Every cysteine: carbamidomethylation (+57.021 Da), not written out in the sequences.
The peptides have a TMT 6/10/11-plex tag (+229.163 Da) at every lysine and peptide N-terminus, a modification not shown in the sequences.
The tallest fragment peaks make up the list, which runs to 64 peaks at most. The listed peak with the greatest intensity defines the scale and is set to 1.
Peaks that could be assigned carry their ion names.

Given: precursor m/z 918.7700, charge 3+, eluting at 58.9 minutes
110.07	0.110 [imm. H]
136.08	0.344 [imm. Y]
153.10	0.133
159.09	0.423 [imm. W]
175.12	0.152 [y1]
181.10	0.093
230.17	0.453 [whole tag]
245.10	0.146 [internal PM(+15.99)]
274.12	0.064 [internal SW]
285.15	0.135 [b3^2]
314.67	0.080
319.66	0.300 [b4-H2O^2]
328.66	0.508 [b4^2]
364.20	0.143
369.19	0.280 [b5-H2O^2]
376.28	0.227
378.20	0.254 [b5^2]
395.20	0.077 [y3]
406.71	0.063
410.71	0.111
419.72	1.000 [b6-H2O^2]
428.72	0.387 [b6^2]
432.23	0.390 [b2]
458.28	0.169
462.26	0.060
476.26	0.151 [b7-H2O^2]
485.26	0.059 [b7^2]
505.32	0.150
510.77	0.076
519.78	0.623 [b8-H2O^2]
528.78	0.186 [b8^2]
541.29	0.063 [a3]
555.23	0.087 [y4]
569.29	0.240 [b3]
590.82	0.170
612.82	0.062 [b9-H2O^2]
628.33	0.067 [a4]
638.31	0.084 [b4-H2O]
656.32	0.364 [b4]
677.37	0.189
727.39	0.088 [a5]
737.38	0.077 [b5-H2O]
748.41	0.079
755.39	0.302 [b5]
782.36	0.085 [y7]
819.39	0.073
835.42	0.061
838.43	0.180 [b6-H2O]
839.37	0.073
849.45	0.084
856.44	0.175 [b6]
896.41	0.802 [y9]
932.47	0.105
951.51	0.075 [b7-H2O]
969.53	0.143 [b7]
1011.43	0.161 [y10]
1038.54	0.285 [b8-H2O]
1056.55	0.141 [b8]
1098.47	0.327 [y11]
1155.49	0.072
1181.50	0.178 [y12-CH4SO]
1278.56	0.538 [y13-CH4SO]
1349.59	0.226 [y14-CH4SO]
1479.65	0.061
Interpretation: SDHSVTLSWVAPM(+15.99)SDGGGGLCGYR
Confidence: 99%
Next best: none in contention
Precursor mass error: +5.1 ppm
Share of listed intensity explained: 83%
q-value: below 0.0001
Order taken from the database: S1-D2, W9-M13, G18-L20, G22-Y23

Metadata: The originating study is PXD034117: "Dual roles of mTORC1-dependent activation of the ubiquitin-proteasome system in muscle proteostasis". The sample derives from Mus musculus. Recorded for this sample: material: skeletal muscle. The digest was prepared with trypsin. Spectrometer: Q Exactive HF.